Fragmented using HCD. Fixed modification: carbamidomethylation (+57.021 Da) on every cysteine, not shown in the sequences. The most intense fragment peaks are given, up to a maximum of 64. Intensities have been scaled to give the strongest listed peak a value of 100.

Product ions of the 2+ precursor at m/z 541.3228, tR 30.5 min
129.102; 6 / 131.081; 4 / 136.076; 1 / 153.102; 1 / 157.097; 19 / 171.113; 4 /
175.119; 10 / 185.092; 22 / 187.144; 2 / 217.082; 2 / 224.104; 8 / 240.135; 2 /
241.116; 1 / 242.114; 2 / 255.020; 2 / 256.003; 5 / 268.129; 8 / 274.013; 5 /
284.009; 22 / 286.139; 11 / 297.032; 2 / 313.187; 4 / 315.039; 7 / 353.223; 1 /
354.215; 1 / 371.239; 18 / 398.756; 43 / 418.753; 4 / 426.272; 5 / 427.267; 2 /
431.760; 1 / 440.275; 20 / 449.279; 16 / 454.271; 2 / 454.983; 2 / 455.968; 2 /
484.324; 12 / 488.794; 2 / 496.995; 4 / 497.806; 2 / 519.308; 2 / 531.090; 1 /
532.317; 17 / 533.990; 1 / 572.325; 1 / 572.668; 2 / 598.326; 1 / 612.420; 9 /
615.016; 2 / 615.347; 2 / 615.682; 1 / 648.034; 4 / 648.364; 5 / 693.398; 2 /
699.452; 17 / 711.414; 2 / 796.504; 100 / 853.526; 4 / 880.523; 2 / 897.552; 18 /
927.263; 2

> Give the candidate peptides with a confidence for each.
SPTPSKIPVR
Estimated confidence: 99%

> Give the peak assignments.
175.119 y1, 371.239 y3, 484.324 y4, 612.420 y5, 699.452 y6, 796.504 y7, 398.756 y7(2+), 897.552 y8, 449.279 y8(2+), 497.806 y9(2+), 185.092 b2, 286.139 b3, 454.271 b9(2+), 354.215 y3-NH3, 880.523 y8-NH3, 440.275 y8-H2O(2+), 268.129 b3-H2O, 693.398 b7-H2O, 157.097 a2, 532.317 precursor-H2O(2+), 313.187 int. PSK, 426.272 int. PSKI